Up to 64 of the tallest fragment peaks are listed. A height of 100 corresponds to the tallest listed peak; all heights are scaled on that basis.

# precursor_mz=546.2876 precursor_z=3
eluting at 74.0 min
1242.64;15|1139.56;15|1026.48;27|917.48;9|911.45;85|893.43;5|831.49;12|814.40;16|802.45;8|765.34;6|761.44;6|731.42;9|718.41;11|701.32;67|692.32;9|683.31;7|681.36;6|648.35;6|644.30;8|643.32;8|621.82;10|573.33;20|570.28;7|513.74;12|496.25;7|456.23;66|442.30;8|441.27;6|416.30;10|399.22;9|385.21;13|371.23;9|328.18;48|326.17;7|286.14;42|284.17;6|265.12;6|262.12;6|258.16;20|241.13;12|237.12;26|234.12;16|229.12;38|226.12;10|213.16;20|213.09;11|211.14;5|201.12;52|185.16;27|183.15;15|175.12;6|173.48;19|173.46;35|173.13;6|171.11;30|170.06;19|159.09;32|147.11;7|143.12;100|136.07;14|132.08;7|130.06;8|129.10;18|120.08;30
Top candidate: (+57.02)-LDIVLDPLGGSDTHK 0.80 or anything else 0.20
Ion assignments: y1-H2O = 129.10, a1 = 143.12, y1 = 147.11, b1 = 171.11, internal PL-CO = 183.15, internal IV-CO = 185.16, internal DI-CO = 201.12, internal PL = 211.14, internal DP = 213.09, internal IV = 213.16, internal DI = 229.12, y2 = 284.17, b2 = 286.14, internal LDP = 326.17, internal DIV = 328.18, a3 = 371.23, y3 = 385.21, b3 = 399.22, internal DIVL = 441.27, y9^2 = 456.23, y10^2 = 513.74, y11^2 = 570.28, y6 = 644.30, y7 = 701.32, y8 = 814.40, y9 = 911.45, y10 = 1026.48, y11 = 1139.56

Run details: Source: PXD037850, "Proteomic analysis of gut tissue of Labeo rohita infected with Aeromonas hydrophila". The sample was prepared from Labeo rohita. The sample: material: intestine tissue; treatment: vehicle (PBS injection); time: 48 hours post infection. Proteins were digested with trypsin. MS/MS on Orbitrap Fusion, fragmentation by HCD.